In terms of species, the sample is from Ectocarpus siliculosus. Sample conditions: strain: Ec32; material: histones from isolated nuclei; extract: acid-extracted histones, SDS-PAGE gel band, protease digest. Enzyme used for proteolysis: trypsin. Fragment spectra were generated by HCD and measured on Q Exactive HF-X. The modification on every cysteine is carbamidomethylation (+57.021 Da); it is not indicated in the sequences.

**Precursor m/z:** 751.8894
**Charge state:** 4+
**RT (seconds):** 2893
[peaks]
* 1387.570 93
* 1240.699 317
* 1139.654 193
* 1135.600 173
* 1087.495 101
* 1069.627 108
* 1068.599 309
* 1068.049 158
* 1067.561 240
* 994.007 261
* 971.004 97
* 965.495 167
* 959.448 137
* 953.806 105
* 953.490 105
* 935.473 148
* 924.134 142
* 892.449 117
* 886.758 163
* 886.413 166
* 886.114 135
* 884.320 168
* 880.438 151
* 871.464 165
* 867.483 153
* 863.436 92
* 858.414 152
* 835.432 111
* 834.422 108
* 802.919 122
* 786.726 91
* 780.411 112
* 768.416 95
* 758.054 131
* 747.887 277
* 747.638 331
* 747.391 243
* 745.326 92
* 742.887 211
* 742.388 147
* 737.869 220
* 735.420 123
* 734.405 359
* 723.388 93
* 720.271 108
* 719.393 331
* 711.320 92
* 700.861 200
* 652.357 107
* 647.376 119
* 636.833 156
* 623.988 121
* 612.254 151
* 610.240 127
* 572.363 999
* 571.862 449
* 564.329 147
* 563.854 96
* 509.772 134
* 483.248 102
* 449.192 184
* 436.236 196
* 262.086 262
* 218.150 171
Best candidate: RPAAAGGAAGAGGVAHQVSTLGEFHSAASSIAK [90%]
Mods: none
Monoisotopic mass: 3003.5275 Da
Precursor error: +0.3 ppm
Cleavages seen: 14 of 32
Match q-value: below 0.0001
From protein: Soluble NSF Attachment Protein (SNAP) Receptor (SNARE) (SNR19, D8LIS8)
Protein's organism: Ectocarpus siliculosus
Order not shown by the fragments: R1-A8, A11-G13, V18-E23, A27-I31
Ion assignments:
218.15	y2+
436.24	y9++
483.25	b13++
509.77	y10++
623.99	y18+++
636.83	b16++
647.38	y7+
652.36	b8+
700.86	b17++
723.39	b9+
734.41	y8+
742.39	y23+++
747.39	p-H2O++++
747.64	p-NH3++++
747.89	p-NH3++++ isotope
780.41	b10+
786.73	b26+++
802.92	y16++
834.42	b11-NH3+
835.43	b20-H2O++
871.46	y9+
892.45	b21-NH3++
935.47	y18++
953.49	b32+++
965.50	b13+
971.00	y19++
994.01	b23++
1067.56	b24++
1135.60	b15+